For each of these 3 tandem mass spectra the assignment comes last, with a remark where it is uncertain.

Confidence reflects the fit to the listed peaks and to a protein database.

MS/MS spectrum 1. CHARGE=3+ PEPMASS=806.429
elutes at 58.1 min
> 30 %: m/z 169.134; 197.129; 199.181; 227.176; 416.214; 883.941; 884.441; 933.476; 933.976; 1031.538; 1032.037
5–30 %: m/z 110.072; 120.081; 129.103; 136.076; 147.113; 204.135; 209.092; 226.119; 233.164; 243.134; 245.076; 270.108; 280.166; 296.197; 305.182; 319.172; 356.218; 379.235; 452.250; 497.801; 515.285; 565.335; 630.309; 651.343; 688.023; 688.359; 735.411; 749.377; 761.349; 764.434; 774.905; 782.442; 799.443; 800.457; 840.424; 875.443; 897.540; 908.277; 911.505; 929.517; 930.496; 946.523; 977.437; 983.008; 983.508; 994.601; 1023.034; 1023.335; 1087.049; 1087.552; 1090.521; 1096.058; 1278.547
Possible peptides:
1. LLEPVVSMSDMLRSLSNTKPTV (prob. 90%)
Cleavages seen: 8 of 21
Species: Homo sapiens
Residues the ladder does not order: S9-R13, S14-V22
Peak assignments:
* 199.18 = a2
* 227.18 = b2
* 296.20 = internal PVV
* 356.22 = b3
* 416.21 = internal LSNT
* 688.02 = y19^3
* 688.36 = y19^3 M+1
* 774.91 = y14^2
* 840.42 = y15^2
* 883.94 = y16^2
* 884.44 = y16^2 M+1
* 933.48 = y17^2
* 933.98 = y17^2 M+1
* 946.52 = y9
* 983.01 = y18^2
* 983.51 = y18^2 M+1
* 1023.03 = y19-NH3^2
* 1031.54 = y19^2
* 1032.04 = y19^2 M+1
* 1087.05 = y20-H2O^2
* 1087.55 = y20-NH3^2
* 1096.06 = y20^2

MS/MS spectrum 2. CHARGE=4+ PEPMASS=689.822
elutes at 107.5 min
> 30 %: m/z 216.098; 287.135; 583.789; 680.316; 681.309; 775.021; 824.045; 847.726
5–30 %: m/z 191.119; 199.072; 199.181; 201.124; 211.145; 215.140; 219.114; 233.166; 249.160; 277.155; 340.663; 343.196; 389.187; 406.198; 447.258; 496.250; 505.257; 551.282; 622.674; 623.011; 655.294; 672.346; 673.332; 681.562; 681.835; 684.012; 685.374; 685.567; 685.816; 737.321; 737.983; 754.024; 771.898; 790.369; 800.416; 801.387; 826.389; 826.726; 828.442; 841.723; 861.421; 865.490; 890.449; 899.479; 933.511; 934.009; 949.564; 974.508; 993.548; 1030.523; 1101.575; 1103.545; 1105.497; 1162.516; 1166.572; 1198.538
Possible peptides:
1. SQAFIEM(ox)ETREDAMAMVDHC(cam)LKK (prob. 50%)
2. SQAFIEMETREDAM(ox)AMVDHC(cam)LKK (prob. 40%)
The site of the modification is ambiguous.
Species: Homo sapiens
Peak assignments for the first candidate:
* 191.12 = internal AF-CO
* 199.07 = b2-NH3
* 216.10 = b2
* 219.11 = internal AF
* 287.14 = b3
* 343.20 = y5^2
* 551.28 = y9^2
* 685.37 = y5
* 685.57 = p-NH3^4
* 685.82 = p-NH3^4 M+1
* 737.32 = y18^3
* 775.02 = y19^3
* 800.42 = y6
* 824.05 = y20^3
* 847.73 = y21^3
* 899.48 = y7
* 1030.52 = y8
* 1101.58 = y9
* 1105.50 = y18^2

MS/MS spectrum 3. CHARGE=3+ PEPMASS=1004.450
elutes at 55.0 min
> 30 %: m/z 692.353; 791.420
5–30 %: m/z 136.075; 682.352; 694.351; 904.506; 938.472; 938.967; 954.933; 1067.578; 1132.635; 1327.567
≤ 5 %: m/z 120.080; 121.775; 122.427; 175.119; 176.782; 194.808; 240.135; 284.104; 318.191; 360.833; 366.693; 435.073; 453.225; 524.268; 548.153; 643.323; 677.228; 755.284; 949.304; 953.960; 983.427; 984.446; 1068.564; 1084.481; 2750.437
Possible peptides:
1. WNFDGSSTLQSEGSNSDMYLVPAAMFR isolated at M+1 (prob. 85%)
Cleavages seen: 7 of 26
Species: Homo sapiens
Residues the ladder does not order: W1-M18, P22-A23, M25-F26
Peak assignments:
* 120.08 = immonium F
* 136.08 = immonium Y
* 175.12 = y1
* 240.14 = internal PAA
* 284.10 = b2-NH3
* 453.23 = y3
* 524.27 = y4
* 692.35 = y6
* 791.42 = y7
* 904.51 = y8
* 1067.58 = y9

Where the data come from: Sampled organism(s): Homo sapiens. Fragmentation method: HCD.